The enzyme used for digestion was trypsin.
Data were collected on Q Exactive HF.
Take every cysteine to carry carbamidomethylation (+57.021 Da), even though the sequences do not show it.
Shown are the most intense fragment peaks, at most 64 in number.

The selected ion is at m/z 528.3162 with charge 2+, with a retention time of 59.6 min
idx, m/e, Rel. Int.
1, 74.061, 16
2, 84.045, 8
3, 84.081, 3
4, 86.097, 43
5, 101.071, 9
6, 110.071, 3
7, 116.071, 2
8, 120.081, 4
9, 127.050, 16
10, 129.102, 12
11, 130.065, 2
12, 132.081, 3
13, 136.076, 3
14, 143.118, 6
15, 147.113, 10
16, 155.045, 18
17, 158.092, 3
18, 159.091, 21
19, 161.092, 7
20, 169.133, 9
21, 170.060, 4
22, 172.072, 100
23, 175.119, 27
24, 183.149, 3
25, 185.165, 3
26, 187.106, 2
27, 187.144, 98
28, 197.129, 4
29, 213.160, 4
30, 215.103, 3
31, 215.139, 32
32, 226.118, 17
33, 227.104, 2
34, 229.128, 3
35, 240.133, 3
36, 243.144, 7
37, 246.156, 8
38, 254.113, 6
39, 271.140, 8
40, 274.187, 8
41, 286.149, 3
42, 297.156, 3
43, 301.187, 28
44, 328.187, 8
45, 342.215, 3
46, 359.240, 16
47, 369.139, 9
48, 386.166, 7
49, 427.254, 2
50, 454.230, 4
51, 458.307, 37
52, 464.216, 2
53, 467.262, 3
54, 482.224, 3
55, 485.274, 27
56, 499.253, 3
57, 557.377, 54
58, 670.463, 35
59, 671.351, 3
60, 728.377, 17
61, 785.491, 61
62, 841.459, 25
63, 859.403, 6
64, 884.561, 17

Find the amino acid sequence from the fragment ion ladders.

The neutral mass is 1054.618 Da for the 2+ precursor at m/z 528.3162.

y ladder, starting at 19.018 for water plus a proton, read from the C-terminus:
y1 175.119: +156.101 = R
y2 246.156: +71.037 = A
y3 359.240: +113.084 = L/I
y4 458.307: +99.067 = V
y5 557.377: +99.070 = V
y6 670.463: +113.086 = L/I
y7 785.491: +115.028 = D
y8 884.561: +99.070 = V
What is left from the last y ion to MH+: 171.06 = a gap (could be G + N, in either order)

Take a proton (1.007) as the start and read the b series from the N-terminus:
b2 172.072: +171.065 = a gap (could be G + N, in either order)
b3 271.140: +99.068 = V
b4 386.166: +115.026 = D
b5 499.253: +113.087 = L/I

Result: {171.065}VDLVVLAR, incomplete where a mass is shown. Read L as L or I.

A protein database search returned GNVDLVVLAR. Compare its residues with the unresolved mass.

GN weighs 171.064, for the gap of 171.065.
Calculated mass 1054.613 Da; observed 1054.618 Da.

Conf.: 0.99
What each peak is: y1 at 175.119, y2 at 246.156, y3 at 359.240, y4 at 458.307, y5 at 557.377, y6 at 670.463, y7 at 785.491, y8 at 884.561, b2 at 172.072, b3 at 271.140, b4 at 386.166, b5 at 499.253, y1-17 at 158.092, y2-17 at 229.128, y3-17 at 342.215, b2-17 at 155.045, b3-17 at 254.113, b4-17 at 369.139, b5-17 at 482.224, a3 at 243.144, internal LV-28 at 185.165, internal VD-28 at 187.106, internal LV at 213.160, internal VD at 215.103, internal VDL at 328.187, internal VDLV at 427.254, immonium L/I at 86.097
Probable co-eluting peptide: TIIGWPSPGK [z=2] - y1 at 147.113, b2 at 215.139, y3 at 301.187, y5 at 485.274, y6 at 671.351, y7 at 728.377, y8 at 841.459